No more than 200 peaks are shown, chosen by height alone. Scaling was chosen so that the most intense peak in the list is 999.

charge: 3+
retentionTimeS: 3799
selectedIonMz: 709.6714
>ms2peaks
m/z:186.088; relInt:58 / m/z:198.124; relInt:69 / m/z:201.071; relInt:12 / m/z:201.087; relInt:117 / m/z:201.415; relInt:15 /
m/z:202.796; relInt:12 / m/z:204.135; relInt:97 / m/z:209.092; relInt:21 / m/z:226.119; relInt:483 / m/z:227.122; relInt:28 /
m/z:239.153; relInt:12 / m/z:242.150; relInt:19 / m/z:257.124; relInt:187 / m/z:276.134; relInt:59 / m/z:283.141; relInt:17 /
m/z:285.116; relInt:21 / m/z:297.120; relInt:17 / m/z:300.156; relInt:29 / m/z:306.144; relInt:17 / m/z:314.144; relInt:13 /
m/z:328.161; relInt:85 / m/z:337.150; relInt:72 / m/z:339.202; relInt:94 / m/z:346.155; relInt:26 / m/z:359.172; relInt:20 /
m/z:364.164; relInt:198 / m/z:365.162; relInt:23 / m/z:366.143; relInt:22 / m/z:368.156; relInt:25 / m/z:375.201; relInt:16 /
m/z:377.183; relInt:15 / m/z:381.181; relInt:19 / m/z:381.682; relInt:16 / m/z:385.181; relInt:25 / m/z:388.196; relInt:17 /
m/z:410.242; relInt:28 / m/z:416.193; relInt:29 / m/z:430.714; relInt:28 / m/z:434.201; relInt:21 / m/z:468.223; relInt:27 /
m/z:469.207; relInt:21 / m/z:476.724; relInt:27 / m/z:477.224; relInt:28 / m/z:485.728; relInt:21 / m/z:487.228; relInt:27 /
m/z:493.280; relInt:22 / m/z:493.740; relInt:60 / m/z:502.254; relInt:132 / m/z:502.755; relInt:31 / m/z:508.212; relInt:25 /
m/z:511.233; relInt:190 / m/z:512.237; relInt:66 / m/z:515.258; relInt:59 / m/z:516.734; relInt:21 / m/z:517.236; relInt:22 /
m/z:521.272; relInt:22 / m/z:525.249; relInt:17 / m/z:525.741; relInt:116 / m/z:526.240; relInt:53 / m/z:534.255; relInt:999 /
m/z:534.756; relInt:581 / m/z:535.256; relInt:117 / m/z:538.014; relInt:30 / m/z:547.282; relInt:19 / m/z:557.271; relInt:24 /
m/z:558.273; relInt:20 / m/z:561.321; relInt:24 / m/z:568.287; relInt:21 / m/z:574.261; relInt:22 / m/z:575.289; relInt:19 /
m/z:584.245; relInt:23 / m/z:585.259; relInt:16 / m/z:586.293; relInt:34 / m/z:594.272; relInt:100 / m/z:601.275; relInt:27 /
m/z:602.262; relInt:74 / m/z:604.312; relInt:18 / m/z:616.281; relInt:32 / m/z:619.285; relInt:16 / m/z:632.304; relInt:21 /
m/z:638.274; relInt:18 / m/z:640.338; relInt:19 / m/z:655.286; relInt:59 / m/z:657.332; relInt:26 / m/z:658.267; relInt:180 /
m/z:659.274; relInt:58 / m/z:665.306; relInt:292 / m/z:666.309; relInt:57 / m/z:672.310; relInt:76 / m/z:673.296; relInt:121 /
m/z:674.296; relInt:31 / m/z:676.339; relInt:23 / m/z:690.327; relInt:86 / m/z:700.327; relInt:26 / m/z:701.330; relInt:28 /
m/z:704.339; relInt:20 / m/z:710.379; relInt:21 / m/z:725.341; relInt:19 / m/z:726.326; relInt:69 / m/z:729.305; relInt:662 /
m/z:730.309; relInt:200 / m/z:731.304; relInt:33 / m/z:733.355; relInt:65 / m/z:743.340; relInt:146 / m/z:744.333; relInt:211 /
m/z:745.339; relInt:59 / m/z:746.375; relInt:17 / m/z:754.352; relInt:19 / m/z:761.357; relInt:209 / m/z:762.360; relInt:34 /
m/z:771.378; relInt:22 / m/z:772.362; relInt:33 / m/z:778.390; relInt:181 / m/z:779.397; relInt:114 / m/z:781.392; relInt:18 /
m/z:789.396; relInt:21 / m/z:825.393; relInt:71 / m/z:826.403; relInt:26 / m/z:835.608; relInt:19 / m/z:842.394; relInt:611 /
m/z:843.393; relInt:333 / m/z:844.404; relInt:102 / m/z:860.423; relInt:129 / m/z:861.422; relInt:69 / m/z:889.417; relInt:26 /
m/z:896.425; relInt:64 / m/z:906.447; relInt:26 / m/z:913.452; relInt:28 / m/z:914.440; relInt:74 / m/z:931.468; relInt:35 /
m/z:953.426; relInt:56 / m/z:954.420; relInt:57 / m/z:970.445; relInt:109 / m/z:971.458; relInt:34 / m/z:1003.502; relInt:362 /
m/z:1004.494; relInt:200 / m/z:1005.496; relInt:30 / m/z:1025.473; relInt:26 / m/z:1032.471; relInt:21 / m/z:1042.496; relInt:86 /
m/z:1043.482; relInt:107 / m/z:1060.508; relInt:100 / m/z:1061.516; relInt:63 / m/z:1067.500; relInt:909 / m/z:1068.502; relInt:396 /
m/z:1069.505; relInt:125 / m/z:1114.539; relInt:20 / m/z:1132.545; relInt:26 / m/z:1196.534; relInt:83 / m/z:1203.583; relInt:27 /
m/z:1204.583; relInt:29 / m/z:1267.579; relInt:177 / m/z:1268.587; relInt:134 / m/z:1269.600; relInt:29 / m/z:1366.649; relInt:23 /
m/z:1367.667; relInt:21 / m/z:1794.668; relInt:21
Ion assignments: 186.09 (internal-AN), 198.12 (internal-PQ-CO), 201.09 (internal-AE), 204.14 (y2), 226.12 (internal-PQ), 227.12 (internal-PQ isotope), 242.15 (internal-QI), 257.12 (b3), 276.13 (internal-GFA), 300.16 (internal-VAE), 306.14 (internal-TGF), 314.14 (internal-ANAG), 328.16 (b4), 339.20 (internal-PQI), 346.16 (y3-H2O), 364.16 (y3), 368.16 (b5-NH3), 375.20 (internal-GFAV), 377.18 (internal-TGFA), 385.18 (b5), 410.24 (internal-PQIA), 468.22 (b6-H2O), 469.21 (b6-NH3), 485.73 (y8^2), 502.25 (y9-CH4SO^2), 502.76 (y9-CH4SO^2 isotope), 511.23 (y4), 512.24 (y4 isotope), 525.74 (y9-NH3^2), 526.24 (y9-NH3^2 isotope), 534.26 (y9^2), 534.76 (y9^2 isotope), 535.26 (y9^2 2nd isotope), 557.27 (internal-PQIAM[Oxidation]), 594.27 (y5-CH4SO), 658.27 (y5), 659.27 (y5 isotope), 665.31 (y6-CH4SO), 666.31 (y6-CH4SO isotope), 672.31 (b8-H2O), 673.30 (b8-NH3), 674.30 (b8-NH3 isotope), 690.33 (b8), 704.34 (internal-PQIAM[Oxidation]F), 729.31 (y6), 730.31 (y6 isotope), 743.34 (b9-H2O), 744.33 (b9-NH3), 745.34 (b9-NH3 isotope), 761.36 (b9), 762.36 (b9 isotope), 778.39 (y7-CH4SO), 779.40 (y7-CH4SO isotope), 842.39 (y7), 843.39 (y7 isotope), 844.40 (y7 2nd isotope), 860.42 (b10), 861.42 (b10 isotope), 906.45 (y8-CH4SO), 913.45 (b11-H2O), 914.44 (b11-NH3), 931.47 (b11), 953.43 (y8-NH3), 970.45 (y8), 1003.50 (y9-CH4SO), 1042.50 (b12-H2O), 1043.48 (b12-NH3), 1060.51 (b12), 1061.52 (b12 isotope), 1067.50 (y9), 1068.50 (y9 isotope), 1069.51 (y9 2nd isotope), 1132.55 (y10-CH4SO), 1196.53 (y10), 1203.58 (y11-CH4SO), 1204.58 (y11-CH4SO isotope), 1267.58 (y11), 1268.59 (y11 isotope), 1269.60 (y11 2nd isotope), 1366.65 (y12)
Best match: AANAGTGFAVAEPQIAM[Oxidation]FC[Carbamidomethyl]GK 99%
Mods: oxidation on M17 and carbamidomethylation on C19
Matched intensity: 83%
Bonds covered: 15 of 20
From protein: Amyloid beta precursor like protein 2 (APLP2, Q06481)
Location: 38-58
Residues the ladder does not order: A1-N3, T6-F8, G20-K21

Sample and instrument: Derived from Homo sapiens. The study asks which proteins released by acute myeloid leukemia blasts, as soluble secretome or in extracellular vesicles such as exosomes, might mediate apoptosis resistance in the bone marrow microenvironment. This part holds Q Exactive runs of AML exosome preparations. Precursor fragmentation: HCD.